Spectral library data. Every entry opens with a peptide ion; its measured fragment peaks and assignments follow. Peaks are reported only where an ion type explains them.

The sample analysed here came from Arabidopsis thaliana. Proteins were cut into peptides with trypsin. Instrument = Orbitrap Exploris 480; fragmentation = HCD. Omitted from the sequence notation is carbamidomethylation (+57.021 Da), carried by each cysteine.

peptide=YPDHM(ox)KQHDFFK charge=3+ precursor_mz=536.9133
{120.081, 8} [Imm-F] {129.102, 22} [y1-H2O] {130.086, 14} [y1-NH3] {136.075, 100} [Imm-Y] {147.112, 17} [y1] {185.093, 3} [int. PD-CO] {213.086, 5} [int. PD] {233.128, 6} [a2] {253.093, 8} [int. DH] {261.123, 3} [b2]
{294.180, 8} [y2] {350.146, 3} [int. PDH] {441.249, 8} [y3] {482.559, 14} [y11+++] {528.220, 2} [int. DHM(ox)K] {548.761, 2} [y8++] {556.272, 6} [y4] {584.747, 3} [b9++] {585.295, 9} [y9-CH4SO++] {617.297, 8} [y9++]
{642.811, 7} [y10-CH4SO++] {674.810, 5} [y10++] {691.335, 13} [y11-CH4SO++] {693.331, 7} [y5] {714.831, 2} [y11-NH3++] {723.333, 10} [y11++] {723.836, 10} [y11++ isotope] {804.368, 2} [y6-NH3] {821.399, 2} [y6] {949.487, 3} [y7]
Estimated probability: 99%

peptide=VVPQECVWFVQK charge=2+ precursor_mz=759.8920
{120.081, 59} [Imm-F] {129.102, 61} [y1-H2O] {130.086, 27} [y1-NH3] {133.043, 14} [Imm-C(cam)] {147.112, 50} [y1] {159.091, 18} [Imm-W] {171.148, 100} [a2] {198.124, 28} [int. PQ-CO] {199.144, 21} [b2] {200.138, 13} [int. VQ-CO]
{226.119, 96} [int. PQ] {228.134, 15} [int. VQ] {257.161, 24} [y2-H2O] {258.110, 13} [int. QE] {258.143, 49} [y2-NH3] {275.171, 42} [y2] {355.160, 53} [int. PQE] {374.240, 25} [y3] {389.151, 10} [int. ECV] {433.220, 12} [int. VWF]
{515.192, 25} [int. PQEC] {521.308, 34} [y4] {603.294, 16} [y9-H2O++] {614.257, 41} [int. PQECV] {652.311, 18} [y10-NH3++] {660.821, 90} [y10++] {707.389, 54} [y5] {800.336, 26} [int. PQECVW] {806.451, 14} [y6] {966.491, 34} [y7]
{1095.523, 75} [y8] {1206.572, 19} [y9-NH3] {1223.590, 27} [y9] {1320.629, 36} [y10]
Estimated probability: 99%